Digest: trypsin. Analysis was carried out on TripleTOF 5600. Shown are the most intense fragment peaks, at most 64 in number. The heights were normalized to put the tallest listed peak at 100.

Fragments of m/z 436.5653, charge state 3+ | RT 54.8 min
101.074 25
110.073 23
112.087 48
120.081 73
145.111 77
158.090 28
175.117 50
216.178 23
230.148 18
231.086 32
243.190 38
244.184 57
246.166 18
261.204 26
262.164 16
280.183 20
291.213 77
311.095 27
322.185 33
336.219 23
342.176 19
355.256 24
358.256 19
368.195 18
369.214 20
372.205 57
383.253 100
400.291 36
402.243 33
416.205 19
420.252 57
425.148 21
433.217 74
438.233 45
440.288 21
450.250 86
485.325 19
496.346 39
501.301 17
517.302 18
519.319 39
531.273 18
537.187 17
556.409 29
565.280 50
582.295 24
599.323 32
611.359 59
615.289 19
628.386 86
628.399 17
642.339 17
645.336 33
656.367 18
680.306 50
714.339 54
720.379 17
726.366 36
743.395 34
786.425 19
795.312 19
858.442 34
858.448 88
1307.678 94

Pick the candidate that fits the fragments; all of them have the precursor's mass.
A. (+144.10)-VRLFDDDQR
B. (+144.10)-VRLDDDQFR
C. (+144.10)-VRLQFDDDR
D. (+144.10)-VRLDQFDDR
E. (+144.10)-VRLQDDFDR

Candidate B.

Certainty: almost certain, 99%
Peak assignments:
ion	m/z
b2-NH3	383.253
p	1307.678
b4	628.386
y3	450.250
y3-NH3	433.217
immonium F	120.081
b4-NH3	611.359
b5^2	372.205
y5	680.306
y1	175.117
y4	565.280
immonium R-NH3	112.087
b3-NH3	496.346
b6	858.442
y2	322.185
y1-NH3	158.090
a1	216.178
y6	795.312